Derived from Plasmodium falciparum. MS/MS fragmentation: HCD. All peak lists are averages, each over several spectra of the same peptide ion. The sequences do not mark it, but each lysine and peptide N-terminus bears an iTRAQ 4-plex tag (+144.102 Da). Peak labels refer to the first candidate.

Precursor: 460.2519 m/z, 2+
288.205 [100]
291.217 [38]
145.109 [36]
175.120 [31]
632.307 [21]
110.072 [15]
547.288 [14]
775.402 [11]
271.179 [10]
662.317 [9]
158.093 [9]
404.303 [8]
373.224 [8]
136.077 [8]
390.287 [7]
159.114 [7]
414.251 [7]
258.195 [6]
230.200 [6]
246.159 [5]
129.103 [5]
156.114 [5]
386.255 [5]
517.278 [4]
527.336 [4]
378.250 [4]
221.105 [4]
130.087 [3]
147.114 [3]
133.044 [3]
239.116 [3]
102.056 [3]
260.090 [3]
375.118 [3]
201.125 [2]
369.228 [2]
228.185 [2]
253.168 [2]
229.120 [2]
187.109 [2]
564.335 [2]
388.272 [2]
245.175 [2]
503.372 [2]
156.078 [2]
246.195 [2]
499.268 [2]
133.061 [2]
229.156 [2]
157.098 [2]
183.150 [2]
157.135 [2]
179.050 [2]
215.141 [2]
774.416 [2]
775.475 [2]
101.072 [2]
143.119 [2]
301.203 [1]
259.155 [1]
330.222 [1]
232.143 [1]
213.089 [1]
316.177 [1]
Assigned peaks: 288.205 y2; 145.109 tag ion; 175.120 y1; 632.307 b5; 547.288 y5; 271.179 y2-NH3; 662.317 y6; 158.093 y1-NH3; 373.224 b2; 258.195 b1; 230.200 a1; 517.278 b4; 260.090 internal DSG; 375.118 internal DSGD; 201.125 internal DL-CO; 229.120 internal DL; 499.268 b4-H2O
Top candidate: IDSGDLR, probability 0.99